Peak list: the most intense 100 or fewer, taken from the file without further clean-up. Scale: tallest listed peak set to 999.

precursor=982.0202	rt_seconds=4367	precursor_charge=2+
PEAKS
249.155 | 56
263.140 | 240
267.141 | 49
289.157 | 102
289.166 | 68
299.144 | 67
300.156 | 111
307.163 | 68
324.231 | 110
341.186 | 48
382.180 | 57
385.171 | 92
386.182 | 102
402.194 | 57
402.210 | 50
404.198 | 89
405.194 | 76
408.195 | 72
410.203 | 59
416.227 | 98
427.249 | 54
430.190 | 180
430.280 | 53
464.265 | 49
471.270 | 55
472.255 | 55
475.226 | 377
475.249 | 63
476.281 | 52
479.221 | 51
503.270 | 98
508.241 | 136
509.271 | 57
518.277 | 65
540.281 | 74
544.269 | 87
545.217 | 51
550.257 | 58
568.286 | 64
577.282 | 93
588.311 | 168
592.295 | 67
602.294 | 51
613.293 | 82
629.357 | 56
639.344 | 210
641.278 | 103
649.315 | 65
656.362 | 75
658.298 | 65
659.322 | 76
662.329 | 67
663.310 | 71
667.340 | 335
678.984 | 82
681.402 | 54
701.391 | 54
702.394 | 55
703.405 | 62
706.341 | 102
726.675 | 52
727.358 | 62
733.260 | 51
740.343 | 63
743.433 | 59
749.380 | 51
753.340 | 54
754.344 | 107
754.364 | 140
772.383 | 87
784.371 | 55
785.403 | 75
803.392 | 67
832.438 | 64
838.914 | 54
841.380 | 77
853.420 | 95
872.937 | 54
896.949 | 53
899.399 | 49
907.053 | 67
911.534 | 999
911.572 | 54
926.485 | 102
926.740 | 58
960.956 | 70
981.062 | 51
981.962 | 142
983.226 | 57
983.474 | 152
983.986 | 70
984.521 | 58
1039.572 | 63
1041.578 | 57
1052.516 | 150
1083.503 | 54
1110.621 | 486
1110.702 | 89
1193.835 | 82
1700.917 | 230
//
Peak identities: 289.17 = y2+ +NR, 475.23 = y4+ +AD, 588.31 = y5+ +I, 701.39 = y6+ +L, 911.53 = y8+ +PL, 1039.57 = y9+ +Q, 1110.62 = y10+ +A, 1700.92 = y15+, 263.14 = b2+ +VY, 667.34 = b6+, 853.42 = b7+ +W, 1052.52 = b9+ +AQ, 386.18 = y3-H2O+, 785.40 = y14-H2O++, 300.16 = internal IAD, 405.19 = internal FWA
Candidates, best first:
1. VYIGSFWAQPLLIADNR (99%)
Calculated mass: 1962.0363 Da
Mass error: -5.3 ppm
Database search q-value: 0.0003
Precursor neutral mass: 1962.026 Da
Stretches of unproven order: V1-Y2, I3-F6, P10-L11, A14-D15, N16-R17

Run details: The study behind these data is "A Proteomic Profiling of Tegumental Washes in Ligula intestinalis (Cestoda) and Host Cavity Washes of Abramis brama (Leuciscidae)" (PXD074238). The study characterises the host–parasite interface between Ligula intestinalis plerocercoids and their fish host, the common bream. Proteomes of tegumental washes from the parasite surface and of body cavity washes from infected and uninfected bream were compared, with each sample run in duplicate. Sample conditions: extract: PBS wash with protease inhibitors. Cleaved with trypsin. MS used: timsTOF Pro.